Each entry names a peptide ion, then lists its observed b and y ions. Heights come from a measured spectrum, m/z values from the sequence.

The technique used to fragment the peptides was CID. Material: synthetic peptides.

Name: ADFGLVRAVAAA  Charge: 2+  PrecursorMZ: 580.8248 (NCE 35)
```text
232.129 = 13 = y3
329.206 = 1 = y7 2+
331.198 = 2 = y4
334.140 = 2 = b3
391.161 = 2 = b4
402.235 = 3 = y5
415.730 = 4 = b8 2+
465.264 = 9 = b9 2+
487.793 = 22 = y10 2+
500.782 = 59 = b10 2+
504.245 = 16 = b5
536.301 = 100 = b11 2+
545.306 = 6 = y11 2+
558.336 = 33 = y6
603.314 = 7 = b6
657.404 = 20 = y7
759.415 = 8 = b7
770.488 = 4 = y8
827.510 = 7 = y9
830.452 = 8 = b8
929.520 = 66 = b9
974.578 = 1 = y10
1000.557 = 38 = b10
```

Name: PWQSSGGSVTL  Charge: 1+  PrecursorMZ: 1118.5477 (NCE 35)
```text
412.198 = 100 = b3
499.230 = 38 = b4
533.293 = 2 = y6
586.262 = 15 = b5
620.325 = 9 = y7
643.283 = 6 = b6
700.305 = 30 = b7
707.357 = 23 = y8
787.337 = 36 = b8
835.416 = 32 = y9
886.405 = 100 = b9
987.453 = 77 = b10
1021.495 = 15 = y10
```

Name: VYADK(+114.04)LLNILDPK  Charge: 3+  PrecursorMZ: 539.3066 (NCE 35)
```text
244.166 = 55 = y2
263.139 = 16 = b2
334.176 = 4 = b3
350.205 = 3 = y6 2+
359.193 = 11 = y3
402.716 = 3 = b6 2+
406.747 = 4 = y7 2+
449.203 = 5 = b4
459.258 = 19 = b7 2+
463.289 = 2 = y8 2+
472.277 = 30 = y4
516.280 = 7 = b8 2+
572.822 = 26 = b9 2+
584.358 = 4 = y9 2+
585.361 = 12 = y5
629.364 = 12 = b10 2+
641.872 = 7 = y10 2+
677.390 = 100 = y11 2+
686.877 = 55 = b11 2+
691.341 = 4 = b5
699.404 = 33 = y6
758.922 = 7 = y12 2+
804.425 = 12 = b6
812.488 = 4 = y7
917.509 = 13 = b7
925.572 = 1 = y8
1031.552 = 4 = b8
```

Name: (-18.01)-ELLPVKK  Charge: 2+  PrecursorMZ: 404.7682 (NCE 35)
```text
147.113 = 4 = y1
225.123 = 1 = b2
236.168 = 5 = y4 2+
275.208 = 6 = y2
292.710 = 8 = y5 2+
338.207 = 6 = b3
374.276 = 5 = y3
435.260 = 2 = b4
471.329 = 100 = y4
534.329 = 3 = b5
584.413 = 3 = y5
```

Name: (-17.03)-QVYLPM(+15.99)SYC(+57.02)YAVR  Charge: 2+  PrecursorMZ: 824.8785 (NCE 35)
```text
274.187 = 1 = y2
345.224 = 1 = y3
374.171 = 6 = b3
459.711 = 4 = y7 2+
487.255 = 11 = b4
508.288 = 4 = y4
581.755 = 100 = y9 2+
584.308 = 1 = b5
638.297 = 17 = y10 2+
668.318 = 13 = y5
719.828 = 6 = y11 2+
731.343 = 2 = b6
769.363 = 1 = y12 2+
831.382 = 2 = y6
918.414 = 10 = y7
981.439 = 2 = b8
1065.449 = 2 = y8
1141.469 = 1 = b9
1162.502 = 55 = y9
1375.570 = 2 = b11
1474.638 = 10 = b12
```

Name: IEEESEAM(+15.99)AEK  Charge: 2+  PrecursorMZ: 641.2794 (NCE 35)
```text
243.134 = 33 = b2
276.155 = 3 = y2
347.193 = 12 = y3
372.177 = 11 = b3
391.173 = 1 = y7 2+
494.228 = 14 = y4
501.219 = 17 = b4
520.216 = 6 = y9 2+
565.265 = 28 = y5
584.737 = 6 = y10 2+
588.251 = 5 = b5
694.308 = 17 = y6
717.294 = 7 = b6
781.340 = 46 = y7
788.331 = 7 = b7
910.382 = 32 = y8
935.366 = 9 = b8
1006.403 = 4 = b9
1039.425 = 100 = y9
1135.446 = 14 = b10
1168.467 = 7 = y10
```

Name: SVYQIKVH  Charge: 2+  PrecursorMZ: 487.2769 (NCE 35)
```text
156.077 = 8 = y1
187.108 = 8 = b2
255.145 = 4 = y2
312.695 = 2 = y5 2+
350.171 = 3 = b3
383.240 = 13 = y3
394.227 = 100 = y6 2+
409.742 = 2 = b7 2+
443.761 = 7 = y7 2+
478.230 = 58 = b4
496.324 = 17 = y4
591.314 = 5 = b5
624.383 = 13 = y5
719.409 = 2 = b6
787.446 = 31 = y6
818.477 = 17 = b7
```

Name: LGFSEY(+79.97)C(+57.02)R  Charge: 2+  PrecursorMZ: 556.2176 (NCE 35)
```text
171.113 = 2 = b2
175.119 = 2 = y1
318.181 = 10 = b3
335.150 = 15 = y2
397.631 = 7 = y5 2+
405.213 = 6 = b4
471.165 = 96 = y6 2+
499.676 = 13 = y7 2+
534.256 = 9 = b5
578.179 = 38 = y3
707.222 = 34 = y4
777.286 = 3 = b6
794.254 = 100 = y5
937.316 = 2 = b7
941.322 = 9 = y6
998.344 = 17 = y7
```

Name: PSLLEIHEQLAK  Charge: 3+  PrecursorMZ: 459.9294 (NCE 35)
```text
147.113 = 3 = y1
185.092 = 7 = b2
218.150 = 3 = y2
298.176 = 4 = b3
331.234 = 1 = y3
363.201 = 23 = y6 2+
395.727 = 10 = b7 2+
411.260 = 5 = b4
419.743 = 79 = y7 2+
484.264 = 4 = y8 2+
524.277 = 14 = b9 2+
540.303 = 38 = b5
580.819 = 13 = b10 2+
588.335 = 19 = y5
597.348 = 70 = y10 2+
616.338 = 6 = b11 2+
640.864 = 100 = y11 2+
653.387 = 5 = b6
725.394 = 9 = y6
838.478 = 4 = y7
967.521 = 4 = y8
1047.547 = 2 = b9
```